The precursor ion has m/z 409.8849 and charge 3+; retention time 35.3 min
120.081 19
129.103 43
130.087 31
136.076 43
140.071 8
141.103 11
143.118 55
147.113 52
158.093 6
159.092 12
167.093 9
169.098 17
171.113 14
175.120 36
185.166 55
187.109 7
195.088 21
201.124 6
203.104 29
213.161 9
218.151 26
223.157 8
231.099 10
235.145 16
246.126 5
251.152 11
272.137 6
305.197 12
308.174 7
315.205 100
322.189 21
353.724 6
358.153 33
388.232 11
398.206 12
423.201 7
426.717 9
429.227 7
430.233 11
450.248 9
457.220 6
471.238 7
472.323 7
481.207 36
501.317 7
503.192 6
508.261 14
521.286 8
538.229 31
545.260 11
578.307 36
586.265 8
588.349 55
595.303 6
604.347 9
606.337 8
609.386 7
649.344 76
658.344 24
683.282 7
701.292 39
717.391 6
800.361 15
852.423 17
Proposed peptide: IVYGHLDDPAK (confidence 99%)
Formula: C56H86N14O17
Precursor error: +2.7 ppm
Bond coverage: 9 of 10
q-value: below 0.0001
From protein: Aconitate hydratase, mitochondrial (ACO2, A0A6J2D1M8)
Species: Zalophus californianus
Neutral mass: 1226.633 Da
Order not fixed by the main ion series: I1-V2
Peaks accounted for:
  315.205 y3
  185.166 a2
  147.113 y1
  136.076 Y immonium
  129.103 y1-18
  481.207 internal-HLDD
  358.153 internal-YGH
  130.087 y1-17
  218.151 y2
  658.344 y6
  852.423 y8
  398.206 y7^2
  430.233 y4
  545.260 y5
  213.161 b2
  426.717 y8^2
  471.238 internal-YGHL
  308.174 internal-GHL
  423.201 internal-GHLD
  201.124 y2-17
  457.220 internal-VYGH

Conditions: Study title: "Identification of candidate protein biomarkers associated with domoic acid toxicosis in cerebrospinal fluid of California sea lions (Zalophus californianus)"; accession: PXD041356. The biological source of the sample is Zalophus californianus. Recorded for this sample: material: cerebrospinal fluid; setting: stranded animals in rehabilitation, collected post-mortem. The peptides result from digestion with trypsin. The instrument in this experiment was Orbitrap Fusion Lumos.